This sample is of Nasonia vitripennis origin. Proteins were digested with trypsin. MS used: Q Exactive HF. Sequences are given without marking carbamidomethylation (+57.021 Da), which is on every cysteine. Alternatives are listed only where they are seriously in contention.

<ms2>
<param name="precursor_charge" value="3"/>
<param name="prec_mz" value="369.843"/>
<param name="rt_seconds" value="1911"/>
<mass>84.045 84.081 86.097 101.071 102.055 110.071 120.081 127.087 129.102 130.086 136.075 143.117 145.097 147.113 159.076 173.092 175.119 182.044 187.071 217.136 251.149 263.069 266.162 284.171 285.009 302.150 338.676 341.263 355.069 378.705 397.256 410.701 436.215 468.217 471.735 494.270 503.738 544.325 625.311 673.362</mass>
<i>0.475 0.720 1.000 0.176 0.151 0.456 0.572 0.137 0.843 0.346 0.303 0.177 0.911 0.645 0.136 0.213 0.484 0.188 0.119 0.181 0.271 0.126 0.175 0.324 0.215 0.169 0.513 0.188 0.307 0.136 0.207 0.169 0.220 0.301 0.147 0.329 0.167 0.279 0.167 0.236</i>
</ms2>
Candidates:
1. TADM(ox)EFLHK: 99%
Modified residues: oxidation on M4
Elemental formula: C48H74N12O16S
Share of listed intensity explained: 73%
Bonds covered: 8 of 8
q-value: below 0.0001
Order taken from the database: none
Matched peaks: 84.045 = E-H2O immonium, 84.081 = K-NH3 immonium, 86.097 = L/I immonium, 102.055 = E immonium, 110.071 = H immonium, 120.081 = F immonium, 129.102 = y1-H2O, 130.086 = y1-NH3, 145.097 = a2, 147.113 = y1, 159.076 = internal AD-CO, 173.092 = b2, 187.071 = internal AD, 251.149 = internal LH, 263.069 = internal DM(ox), 266.162 = y2-H2O, 284.171 = y2, 378.705 = y6-CH4SO^2, 397.256 = y3, 410.701 = y6^2, 436.215 = y7-CH4SO^2, 468.217 = y7^2, 471.735 = y8-CH4SO^2, 503.738 = y8^2, 544.325 = y4, 673.362 = y5